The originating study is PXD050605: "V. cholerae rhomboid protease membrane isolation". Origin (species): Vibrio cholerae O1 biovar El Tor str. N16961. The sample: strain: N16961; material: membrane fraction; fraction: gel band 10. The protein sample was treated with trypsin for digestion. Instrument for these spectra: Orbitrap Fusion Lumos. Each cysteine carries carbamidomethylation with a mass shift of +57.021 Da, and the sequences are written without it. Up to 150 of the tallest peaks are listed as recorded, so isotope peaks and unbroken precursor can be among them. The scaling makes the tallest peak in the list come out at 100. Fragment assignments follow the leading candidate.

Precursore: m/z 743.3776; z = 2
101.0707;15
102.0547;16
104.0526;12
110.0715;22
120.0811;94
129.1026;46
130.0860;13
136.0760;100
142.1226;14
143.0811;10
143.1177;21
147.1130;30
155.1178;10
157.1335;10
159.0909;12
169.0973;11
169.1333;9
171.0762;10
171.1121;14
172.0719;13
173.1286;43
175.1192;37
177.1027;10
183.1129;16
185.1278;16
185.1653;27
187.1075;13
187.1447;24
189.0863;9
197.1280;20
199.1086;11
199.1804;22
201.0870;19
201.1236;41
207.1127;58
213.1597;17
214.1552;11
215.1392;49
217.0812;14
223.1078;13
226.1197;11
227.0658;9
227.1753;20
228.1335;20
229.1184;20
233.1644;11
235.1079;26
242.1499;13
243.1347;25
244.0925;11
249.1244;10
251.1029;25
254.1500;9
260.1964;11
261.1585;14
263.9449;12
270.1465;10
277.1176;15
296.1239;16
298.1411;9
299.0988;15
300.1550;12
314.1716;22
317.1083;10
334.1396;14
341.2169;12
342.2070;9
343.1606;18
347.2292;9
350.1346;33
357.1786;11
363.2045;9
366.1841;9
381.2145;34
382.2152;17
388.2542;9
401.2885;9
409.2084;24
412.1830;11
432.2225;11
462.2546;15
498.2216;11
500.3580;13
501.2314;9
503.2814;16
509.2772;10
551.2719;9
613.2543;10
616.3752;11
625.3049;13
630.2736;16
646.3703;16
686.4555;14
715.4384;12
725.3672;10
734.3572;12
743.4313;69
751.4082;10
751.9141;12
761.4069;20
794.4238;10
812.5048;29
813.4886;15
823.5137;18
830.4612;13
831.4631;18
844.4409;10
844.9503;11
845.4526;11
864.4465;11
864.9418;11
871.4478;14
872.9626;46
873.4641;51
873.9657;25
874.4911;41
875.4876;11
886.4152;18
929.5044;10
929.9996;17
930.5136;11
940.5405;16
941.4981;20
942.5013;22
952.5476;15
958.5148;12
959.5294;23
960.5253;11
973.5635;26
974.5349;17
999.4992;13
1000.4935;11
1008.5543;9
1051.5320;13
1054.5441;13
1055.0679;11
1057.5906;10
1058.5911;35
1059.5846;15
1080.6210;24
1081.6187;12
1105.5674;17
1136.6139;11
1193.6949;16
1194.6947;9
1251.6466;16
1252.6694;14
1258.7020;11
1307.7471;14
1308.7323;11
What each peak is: 120.0811 is immonium F, 129.1026 is y1-H2O, 130.0860 is y1-NH3, 136.0760 is immonium Y, 147.1130 is y1, 207.1127 is a2, 235.1079 is b2, 260.1964 is y2, 300.1550 is internal-LDA, 347.2292 is y3, 350.1346 is b3, 462.2546 is y4, 646.3703 is y6, 761.4069 is y7, 874.4911 is y8, 875.4876 is y8 iso1, 973.5635 is y9, 1136.6139 is y10, 1251.6466 is y11
Candidate: SFDYVLDAIDSLK
Confidence in the match: very strong
Calculated mass: 1484.7399 Da
Error: +0.5 ppm
Share of listed intensity explained: 22%
Species: Vibrio cholerae
Neutral mass: 1484.741 Da
Stretches of unproven order: S1-F2, A8-I9
Apparently also in the isolation window: EPSLVQDVLDQLK [z=2] - 388.2542 is y3, 503.2814 is y4, 715.4384 is y6, 830.4612 is y7, 958.5148 is y8, 1057.5906 is y9